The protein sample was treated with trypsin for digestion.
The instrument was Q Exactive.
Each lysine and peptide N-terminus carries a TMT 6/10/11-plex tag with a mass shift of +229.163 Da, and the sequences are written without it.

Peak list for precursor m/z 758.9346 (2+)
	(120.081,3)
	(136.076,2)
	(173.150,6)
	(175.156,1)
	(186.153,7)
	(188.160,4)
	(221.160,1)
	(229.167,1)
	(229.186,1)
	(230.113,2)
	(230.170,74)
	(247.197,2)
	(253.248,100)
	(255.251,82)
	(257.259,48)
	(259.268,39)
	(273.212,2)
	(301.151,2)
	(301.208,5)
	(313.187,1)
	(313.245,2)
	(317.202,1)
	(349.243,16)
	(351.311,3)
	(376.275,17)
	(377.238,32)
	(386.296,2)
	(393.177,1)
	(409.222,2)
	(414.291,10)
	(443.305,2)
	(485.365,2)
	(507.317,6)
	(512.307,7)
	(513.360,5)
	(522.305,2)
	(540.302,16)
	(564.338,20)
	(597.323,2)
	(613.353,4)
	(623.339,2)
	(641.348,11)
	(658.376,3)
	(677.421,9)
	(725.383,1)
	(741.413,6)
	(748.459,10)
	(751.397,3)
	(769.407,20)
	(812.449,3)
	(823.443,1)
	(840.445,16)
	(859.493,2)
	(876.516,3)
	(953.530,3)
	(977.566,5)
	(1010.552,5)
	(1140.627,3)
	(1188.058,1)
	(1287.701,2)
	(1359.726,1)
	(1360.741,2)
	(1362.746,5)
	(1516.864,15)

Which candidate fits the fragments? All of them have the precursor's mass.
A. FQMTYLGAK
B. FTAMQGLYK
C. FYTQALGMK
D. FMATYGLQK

C fits best.

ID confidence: 0.99
Matched peaks: {"120.081": "immonium F", "136.076": "immonium Y", "230.170": "intact tag", "301.151": "internal TQA", "313.187": "internal QAL", "349.243": "a1", "376.275": "y1", "377.238": "b1", "393.177": "internal YTQ", "507.317": "y2", "512.307": "a2", "540.302": "b2", "564.338": "y3", "613.353": "a3", "623.339": "b3-H2O", "641.348": "b3", "677.421": "y4", "741.413": "a4", "748.459": "y5", "751.397": "b4-H2O", "769.407": "b4", "812.449": "a5", "840.445": "b5", "859.493": "y6-NH3", "876.516": "y6", "953.530": "b6", "977.566": "y7", "1010.552": "b7", "1140.627": "y8", "1516.864": "precursor"}